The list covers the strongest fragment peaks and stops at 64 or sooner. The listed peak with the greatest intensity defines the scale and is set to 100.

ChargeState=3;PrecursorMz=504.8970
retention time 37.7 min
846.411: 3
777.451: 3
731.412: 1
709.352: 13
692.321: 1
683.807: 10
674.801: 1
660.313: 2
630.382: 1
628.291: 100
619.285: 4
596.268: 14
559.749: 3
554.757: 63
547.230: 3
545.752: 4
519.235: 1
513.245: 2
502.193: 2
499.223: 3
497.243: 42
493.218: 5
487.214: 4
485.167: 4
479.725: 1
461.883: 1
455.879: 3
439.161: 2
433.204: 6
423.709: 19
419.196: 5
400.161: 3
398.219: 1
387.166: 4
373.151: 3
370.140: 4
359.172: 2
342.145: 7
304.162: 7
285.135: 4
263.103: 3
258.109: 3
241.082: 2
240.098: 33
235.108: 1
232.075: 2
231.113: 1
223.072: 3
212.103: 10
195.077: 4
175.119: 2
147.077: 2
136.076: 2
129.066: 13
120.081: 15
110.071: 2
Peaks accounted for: 110.071: Imm-H, 120.081: Imm-F, 136.076: Imm-Y, 175.119: y1, 235.108: FD-CO internal, 240.098: b2-H2O, 241.082: b2-NH3, 258.109: b2, 263.103: FD internal, 285.135: FH internal, 304.162: y2, 387.166: b3-H2O, 398.219: FHL internal, 400.161: DFH internal, 419.196: y9+++, 423.709: y6++, 433.204: y3, 461.883: y10+++, 497.243: y7++, 499.223: parent-NH3+++, 502.193: b4-H2O, 513.245: DFHL internal, 545.752: y8-H2O++, 547.230: FDFH internal, 554.757: y8++, 596.268: y4, 619.285: y9-H2O++, 628.291: y9++, 683.807: y10-NH3++, 692.321: y10++, 709.352: y5, 846.411: y6
Candidates:
#1 EQFDFHLYEER (confidence 99%)
Modifications: none; Monoisotopic mass: 1511.6681 Da; Mass error: +0.7 ppm; Explained intensity: 82%; Bonds covered: 10 of 10; Observed mass: 1511.669 Da

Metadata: Sample conditions: run type: standard. Ion dissociation was performed by HCD. The peptides are synthetic standards.